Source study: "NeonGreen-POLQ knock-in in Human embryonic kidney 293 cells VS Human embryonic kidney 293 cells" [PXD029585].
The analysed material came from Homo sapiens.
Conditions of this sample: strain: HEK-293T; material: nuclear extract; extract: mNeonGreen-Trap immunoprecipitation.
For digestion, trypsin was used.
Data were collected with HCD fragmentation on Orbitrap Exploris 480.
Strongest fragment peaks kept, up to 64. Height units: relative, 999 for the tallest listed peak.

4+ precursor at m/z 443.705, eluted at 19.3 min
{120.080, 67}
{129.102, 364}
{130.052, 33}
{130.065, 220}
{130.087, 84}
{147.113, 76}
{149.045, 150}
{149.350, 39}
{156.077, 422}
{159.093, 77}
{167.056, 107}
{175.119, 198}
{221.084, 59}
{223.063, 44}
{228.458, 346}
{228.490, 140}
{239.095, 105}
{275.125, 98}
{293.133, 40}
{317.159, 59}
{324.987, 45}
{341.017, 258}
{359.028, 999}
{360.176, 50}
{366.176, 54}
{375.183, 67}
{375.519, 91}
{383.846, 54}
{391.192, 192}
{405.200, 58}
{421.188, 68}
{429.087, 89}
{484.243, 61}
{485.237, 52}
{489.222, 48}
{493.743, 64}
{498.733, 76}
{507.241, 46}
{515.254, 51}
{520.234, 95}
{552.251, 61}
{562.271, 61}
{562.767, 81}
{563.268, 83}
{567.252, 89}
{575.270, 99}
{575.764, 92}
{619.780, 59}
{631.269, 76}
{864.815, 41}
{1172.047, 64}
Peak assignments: y1 +R at 175.119 | y3 +SE at 391.192 | y4 +E at 520.234 | b4 at 552.251 | b6 2+ +KE at 405.200 | b8 2+ +WE at 562.767 | y5-NH3 at 631.269 | immonium W at 159.093 | b8 2+ M+1 at 563.268
Match: ERHEKEWEQESER
Confidence in the match: 0.90
Calculated mass: 1770.7921 Da | Explained intensity: 15% | Backbone bonds with an ion: 6 of 12 | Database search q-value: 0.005 | From protein: PHD finger protein 3 (PHF3, Q92576) | Organism: Homo sapiens